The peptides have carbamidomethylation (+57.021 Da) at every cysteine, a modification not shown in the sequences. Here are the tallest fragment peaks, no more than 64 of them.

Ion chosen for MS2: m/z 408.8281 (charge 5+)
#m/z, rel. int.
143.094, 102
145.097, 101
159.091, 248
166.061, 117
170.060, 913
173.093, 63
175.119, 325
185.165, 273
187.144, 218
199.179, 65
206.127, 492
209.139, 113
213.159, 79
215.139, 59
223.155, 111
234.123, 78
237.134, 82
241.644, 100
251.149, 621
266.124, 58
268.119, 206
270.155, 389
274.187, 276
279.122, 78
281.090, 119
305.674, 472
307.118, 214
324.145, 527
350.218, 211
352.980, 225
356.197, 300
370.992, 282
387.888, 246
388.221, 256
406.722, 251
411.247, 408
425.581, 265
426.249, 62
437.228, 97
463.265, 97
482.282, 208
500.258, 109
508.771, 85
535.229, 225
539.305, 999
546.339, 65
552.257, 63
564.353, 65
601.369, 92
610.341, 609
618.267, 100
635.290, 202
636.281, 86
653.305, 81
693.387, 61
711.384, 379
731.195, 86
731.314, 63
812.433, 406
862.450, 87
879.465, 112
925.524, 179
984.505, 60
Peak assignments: 175.119 y1, 274.187 y2, 411.247 y3, 206.127 y3^2, 482.282 y4, 241.644 y4^2, 539.305 y5, 270.155 y5^2, 610.341 y6, 305.674 y6^2, 711.384 y7, 356.197 y7^2, 812.433 y8, 406.722 y8^2, 925.524 y9, 463.265 y9^2, 387.888 y11^3, 425.581 y12^3, 324.145 b2, 437.228 b3, 552.257 b4, 653.305 b5, 879.465 b7, 508.771 b8^2, 693.387 y7-18, 635.290 b5-18, 145.097 int TA-28, 173.093 int TA, 185.165 int VL-28, 187.144 int TI-28, 209.139 int HV-28, 213.159 int VL, 215.139 int TI, 223.155 int HI-28, 237.134 int HV, 251.149 int HI, 266.124 int GAH, 350.218 int LHV, 159.091 immonium W, 388.221 y11^3 13C
ID: WHIDTILHVLTTAGAHVR
P(correct): 99%
Modifications: none | Chemical formula: C93H146N28O24 | Precursor error: -1.2 ppm | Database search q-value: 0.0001 | Source protein: AP-1 complex subunit gamma-like 2 (Ap1g2, O88512) | Taxon: Mus musculus | Precursor neutral mass: 2039.104 Da

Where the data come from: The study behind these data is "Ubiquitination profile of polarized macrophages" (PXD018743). The sample material stems from Mus musculus. Digested with trypsin. The instrument was Q Exactive, and the fragmentation method was HCD.